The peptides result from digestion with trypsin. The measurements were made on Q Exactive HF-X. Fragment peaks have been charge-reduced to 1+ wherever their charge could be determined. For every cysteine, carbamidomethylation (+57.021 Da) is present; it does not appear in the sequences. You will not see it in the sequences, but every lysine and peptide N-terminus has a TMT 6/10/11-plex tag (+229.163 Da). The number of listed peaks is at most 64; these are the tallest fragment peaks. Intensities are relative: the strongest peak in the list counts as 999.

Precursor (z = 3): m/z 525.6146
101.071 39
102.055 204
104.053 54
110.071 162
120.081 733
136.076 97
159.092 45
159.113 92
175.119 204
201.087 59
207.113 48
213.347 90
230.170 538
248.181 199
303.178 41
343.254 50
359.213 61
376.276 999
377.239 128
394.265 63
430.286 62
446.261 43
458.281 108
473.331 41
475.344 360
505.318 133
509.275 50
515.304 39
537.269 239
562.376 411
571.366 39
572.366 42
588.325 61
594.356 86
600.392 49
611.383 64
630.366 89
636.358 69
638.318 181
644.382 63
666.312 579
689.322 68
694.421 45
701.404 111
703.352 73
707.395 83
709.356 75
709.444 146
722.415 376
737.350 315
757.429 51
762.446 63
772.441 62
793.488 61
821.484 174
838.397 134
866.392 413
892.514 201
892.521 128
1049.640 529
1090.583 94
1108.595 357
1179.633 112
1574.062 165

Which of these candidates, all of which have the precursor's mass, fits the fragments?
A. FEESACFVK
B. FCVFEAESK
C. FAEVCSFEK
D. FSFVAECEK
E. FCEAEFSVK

It's E: FCEAEFSVK.

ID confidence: 99%
Ions assigned: y1 376.276 | Imm-F 120.081 | b3 666.312 | intact tag 230.170 | b5 866.392 | y3 562.376 | y2 475.344 | b4 737.350 | b2 537.269 | Imm-E 102.055 | a3 638.318 | y4 709.444 | a5 838.397 | b1 377.239 | a4 709.356 | EA internal 201.087 | a2 509.275 | y6-18^2 446.261